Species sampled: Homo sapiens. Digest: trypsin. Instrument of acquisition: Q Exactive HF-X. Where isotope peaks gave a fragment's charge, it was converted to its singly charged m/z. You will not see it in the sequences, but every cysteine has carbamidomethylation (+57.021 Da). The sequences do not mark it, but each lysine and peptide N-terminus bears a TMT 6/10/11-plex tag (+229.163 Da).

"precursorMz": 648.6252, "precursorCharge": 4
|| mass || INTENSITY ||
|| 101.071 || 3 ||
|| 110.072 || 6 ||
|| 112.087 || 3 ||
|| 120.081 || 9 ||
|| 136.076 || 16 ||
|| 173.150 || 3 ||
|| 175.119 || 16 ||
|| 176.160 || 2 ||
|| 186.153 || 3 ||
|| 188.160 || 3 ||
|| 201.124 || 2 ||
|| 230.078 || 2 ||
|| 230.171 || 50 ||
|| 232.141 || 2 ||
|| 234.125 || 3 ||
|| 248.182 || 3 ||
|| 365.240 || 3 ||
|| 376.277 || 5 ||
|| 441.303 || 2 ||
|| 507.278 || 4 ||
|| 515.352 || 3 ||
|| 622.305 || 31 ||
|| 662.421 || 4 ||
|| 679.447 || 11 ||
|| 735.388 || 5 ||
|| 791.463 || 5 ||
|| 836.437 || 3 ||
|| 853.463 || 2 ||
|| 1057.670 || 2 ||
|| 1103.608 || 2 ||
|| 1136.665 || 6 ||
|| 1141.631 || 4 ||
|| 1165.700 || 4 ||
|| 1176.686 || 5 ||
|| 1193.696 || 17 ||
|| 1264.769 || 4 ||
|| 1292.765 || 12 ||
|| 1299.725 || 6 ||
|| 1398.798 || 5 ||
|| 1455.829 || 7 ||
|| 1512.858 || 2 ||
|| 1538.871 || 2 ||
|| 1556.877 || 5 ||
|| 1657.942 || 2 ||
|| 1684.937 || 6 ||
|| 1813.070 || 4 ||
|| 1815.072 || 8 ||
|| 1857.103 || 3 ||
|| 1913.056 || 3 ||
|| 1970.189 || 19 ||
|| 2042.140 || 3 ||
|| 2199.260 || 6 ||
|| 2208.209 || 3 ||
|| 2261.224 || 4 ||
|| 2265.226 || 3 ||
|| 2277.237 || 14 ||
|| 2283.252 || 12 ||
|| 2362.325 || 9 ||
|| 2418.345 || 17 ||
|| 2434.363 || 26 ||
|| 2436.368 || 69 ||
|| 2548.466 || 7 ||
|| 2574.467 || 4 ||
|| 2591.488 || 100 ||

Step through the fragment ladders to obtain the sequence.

From precursor m/z 648.6252 and charge 4+, the neutral mass comes to 2590.472 Da.

The y ions, taken from the C-terminus, build up from water plus a proton (19.018):
y1 175.119: +156.101 = R
y3 679.447: +504.328 = possibly F + K(+229.16)
y(n) 1136.665: +457.218 = an unresolved gap
y(n) 1299.725: +163.060 = Y
y(n) 1398.798: +99.073 = V
y(n) 1857.103: +458.305 = possibly K(+229.16) + T
y(n) 1970.189: +113.086 = L/I
y(n) 2199.260: +229.071 = possibly D + N
Whole peptide (MH+) minus the last y ion: 392.22 = Y with the terminal +229.16

Here is the b series, read from the N-terminus and starting from a proton (1.007):
b2 507.278: +506.271 = possibly N + Y, after taking off the terminal +229.16
b3 622.305: +115.027 = D
b4 735.388: +113.083 = L/I
b5 836.437: +101.049 = T
b6 1193.696: +357.259 = K(+229.16)
b7 1292.765: +99.069 = V
b8 1455.829: +163.064 = Y
b9 1556.877: +101.048 = T
b10 1684.937: +128.060 = Q
b12 1913.056: +228.119 = possibly D + L/I, or E + V
Final b -> MH+ less water: 660.41 = an unresolved gap

Between the cleavages of b 507.278 and y 2199.260, by the precursor mass: 114.05 = N

So far the sequence reads YNDLTKVYTQ<gap 228.119><gap 504.328>R, with masses in place of the unread parts. Leu and Ile weigh the same, so both are written L.

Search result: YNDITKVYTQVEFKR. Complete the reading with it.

- VE: calculated 228.111, observed 228.119
- FK[TMT6plex]: calculated 504.326, observed 504.328
Calculated mass 2590.473 Da; observed 2590.472 Da.

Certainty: very high
Annotated peaks: 101.071 = immonium Q, 112.087 = immonium R-NH3, 120.081 = immonium F, 136.076 = immonium Y, 175.119 = y1+, 230.171 = intact tag, 365.240 = a1+, 507.278 = b2+, 515.352 = y2-NH3+, 622.305 = b3+, 662.421 = y3-NH3+, 679.447 = y3+, 735.388 = b4+, 791.463 = y4-NH3+, 836.437 = b5+, 1136.665 = y7+, 1165.700 = a6+, 1193.696 = b6+, 1264.769 = a7+, 1292.765 = b7+, 1299.725 = y8+, 1398.798 = y9+, 1455.829 = b8+, 1538.871 = b9-H2O+, 1556.877 = b9+, 1684.937 = b10+, 1857.103 = y11+, 1913.056 = b12+, 1970.189 = y12+, 2199.260 = y14+, 2591.488 = precursor+